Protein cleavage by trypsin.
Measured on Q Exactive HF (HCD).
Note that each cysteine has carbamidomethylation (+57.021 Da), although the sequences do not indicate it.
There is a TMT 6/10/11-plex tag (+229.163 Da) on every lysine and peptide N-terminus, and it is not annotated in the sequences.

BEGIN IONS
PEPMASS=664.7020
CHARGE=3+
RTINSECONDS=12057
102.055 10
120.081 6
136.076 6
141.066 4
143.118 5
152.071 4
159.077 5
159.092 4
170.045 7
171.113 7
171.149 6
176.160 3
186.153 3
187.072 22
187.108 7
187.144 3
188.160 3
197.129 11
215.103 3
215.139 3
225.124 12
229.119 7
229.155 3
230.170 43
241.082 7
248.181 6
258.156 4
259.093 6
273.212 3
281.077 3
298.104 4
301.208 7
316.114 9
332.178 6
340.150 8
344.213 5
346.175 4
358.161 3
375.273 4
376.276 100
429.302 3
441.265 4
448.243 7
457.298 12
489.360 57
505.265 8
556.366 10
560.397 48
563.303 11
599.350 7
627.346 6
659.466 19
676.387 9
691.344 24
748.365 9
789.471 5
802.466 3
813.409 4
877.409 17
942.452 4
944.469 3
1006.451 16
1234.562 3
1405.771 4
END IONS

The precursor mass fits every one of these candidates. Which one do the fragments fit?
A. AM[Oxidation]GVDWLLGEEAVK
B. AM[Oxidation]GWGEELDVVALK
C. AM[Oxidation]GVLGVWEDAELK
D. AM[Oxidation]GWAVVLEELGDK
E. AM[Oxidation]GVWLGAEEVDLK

B; AM[Oxidation]GWGEELDVVALK. b and y ions with a match: 4 for A, 12 for B, 5 for C, 5 for D and 5 for E.

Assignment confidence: 99%
Explained peaks: 376.276 = y1 +K | 489.360 = y2 +L | 560.397 = y3 +A | 659.466 = y4 +V | 301.208 = b1 +A | 448.243 = b2 +M[Oxidation] | 505.265 = b3 +G | 691.344 = b4 +W | 748.365 = b5 +G | 877.409 = b6 +E | 1006.451 = b7 +E | 1234.562 = b9 +LD | 441.265 = b3-CH4SO | 627.346 = b4-CH4SO | 813.409 = b6-CH4SO | 942.452 = b7-CH4SO | 273.212 = a1 | 143.118 = int VA-CO | 159.077 = int GE-CO | 171.113 = int VA | 187.072 = int GE | 187.108 = int DV-CO | 215.103 = int DV | 229.119 = int LD | 241.082 = int EE-H2O | 259.093 = int EE | 298.104 = int GEE-H2O | 316.114 = int GEE | 340.150 = int ELD-H2O | 358.161 = int ELD | 102.055 = immonium E | 159.092 = immonium W | 230.170 = whole tag